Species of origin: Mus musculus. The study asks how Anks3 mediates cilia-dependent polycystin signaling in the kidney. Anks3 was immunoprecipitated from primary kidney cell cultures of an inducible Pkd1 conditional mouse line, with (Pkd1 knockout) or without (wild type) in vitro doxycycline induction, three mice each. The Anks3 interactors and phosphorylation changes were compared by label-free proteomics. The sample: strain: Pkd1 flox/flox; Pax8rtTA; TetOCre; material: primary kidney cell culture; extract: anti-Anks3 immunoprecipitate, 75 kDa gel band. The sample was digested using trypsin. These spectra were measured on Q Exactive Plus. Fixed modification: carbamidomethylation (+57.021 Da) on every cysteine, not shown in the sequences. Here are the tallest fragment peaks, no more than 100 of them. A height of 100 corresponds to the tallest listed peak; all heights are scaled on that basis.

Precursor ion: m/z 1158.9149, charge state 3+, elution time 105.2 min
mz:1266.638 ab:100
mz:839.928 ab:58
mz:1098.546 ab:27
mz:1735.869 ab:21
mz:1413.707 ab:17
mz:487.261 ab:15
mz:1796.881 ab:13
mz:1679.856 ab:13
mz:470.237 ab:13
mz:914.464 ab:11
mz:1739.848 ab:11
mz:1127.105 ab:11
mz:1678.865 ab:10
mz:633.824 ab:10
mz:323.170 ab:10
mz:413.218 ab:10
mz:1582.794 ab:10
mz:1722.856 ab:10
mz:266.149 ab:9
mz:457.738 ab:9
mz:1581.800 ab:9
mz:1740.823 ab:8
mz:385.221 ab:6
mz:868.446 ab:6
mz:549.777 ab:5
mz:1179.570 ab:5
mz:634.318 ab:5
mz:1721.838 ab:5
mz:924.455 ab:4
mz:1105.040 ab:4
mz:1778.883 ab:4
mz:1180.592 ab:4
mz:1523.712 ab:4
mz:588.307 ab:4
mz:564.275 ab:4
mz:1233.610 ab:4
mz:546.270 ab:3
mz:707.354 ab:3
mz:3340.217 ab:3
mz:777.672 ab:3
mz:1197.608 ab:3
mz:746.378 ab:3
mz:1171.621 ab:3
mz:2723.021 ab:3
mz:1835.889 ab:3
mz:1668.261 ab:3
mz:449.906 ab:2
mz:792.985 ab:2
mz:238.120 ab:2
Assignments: 266.149 (PPA internal); 323.170 (GPPA internal); 413.218 (PPAF internal); 457.738 (y9++); 470.237 (y4-NH3); 487.261 (y4); 546.270 (b5-H2O); 549.777 (y11++); 564.275 (b5); 588.307 (y5); 633.824 (y13++); 707.354 (y14++); 746.378 (y7); 839.928 (y17++); 868.446 (y18++); 914.464 (y9); 924.455 (b9-H2O); 1098.546 (y11); 1105.040 (b23++); 1179.570 (b12-H2O); 1266.638 (y13); 1413.707 (y14); 1581.800 (y16); 1582.794 (y16 isotope); 1678.865 (y17); 1679.856 (y17 isotope); 1721.838 (b18-H2O); 1722.856 (b18-H2O isotope); 1735.869 (y18); 1739.848 (b18); 1778.883 (b19-H2O); 1796.881 (b19)
Candidates, best first:
- EPSLHPPPSPGTPSATSVGPPAFPAPSPASATPSQR: 90%
PTMs: none; Chemical formula: C154H236N42O50; Precursor mass error: +0.4 ppm; Intensity explained: 86%; Bonds covered: 11 of 35; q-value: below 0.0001; Precursor neutral mass: 3473.723 Da